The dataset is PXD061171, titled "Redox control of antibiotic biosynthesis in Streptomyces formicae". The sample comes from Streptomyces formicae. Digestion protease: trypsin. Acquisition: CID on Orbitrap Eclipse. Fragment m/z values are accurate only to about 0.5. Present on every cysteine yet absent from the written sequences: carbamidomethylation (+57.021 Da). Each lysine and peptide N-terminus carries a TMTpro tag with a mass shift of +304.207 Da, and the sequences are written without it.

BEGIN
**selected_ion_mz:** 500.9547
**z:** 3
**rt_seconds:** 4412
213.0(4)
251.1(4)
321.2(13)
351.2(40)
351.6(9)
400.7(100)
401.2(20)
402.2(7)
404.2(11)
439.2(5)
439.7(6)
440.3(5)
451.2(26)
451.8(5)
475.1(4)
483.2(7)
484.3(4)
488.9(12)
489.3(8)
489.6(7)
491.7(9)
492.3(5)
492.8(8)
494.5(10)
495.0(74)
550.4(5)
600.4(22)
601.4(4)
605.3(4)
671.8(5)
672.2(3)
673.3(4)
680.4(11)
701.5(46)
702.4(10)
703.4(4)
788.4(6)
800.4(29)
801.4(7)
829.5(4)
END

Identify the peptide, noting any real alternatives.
{"VPVTPDWGVAR": "99%"}

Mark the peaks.
800.4 is y7, 400.7 is y7^2, 451.2 is y8^2, 404.2 is b1, 600.4 is b3, 701.5 is b4, 351.2 is b4^2, 550.4 is b7^2, 491.7 is y9-H2O^2, 495.0 is precursor-H2O^3, 601.4 is b3 isotope, 702.4 is b4 isotope, 801.4 is y7 isotope

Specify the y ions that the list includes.
y7 and y8.

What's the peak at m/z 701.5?
What appears at m/z 701.5 is b4, namely the first 4 residues (VPVT), charge 1+.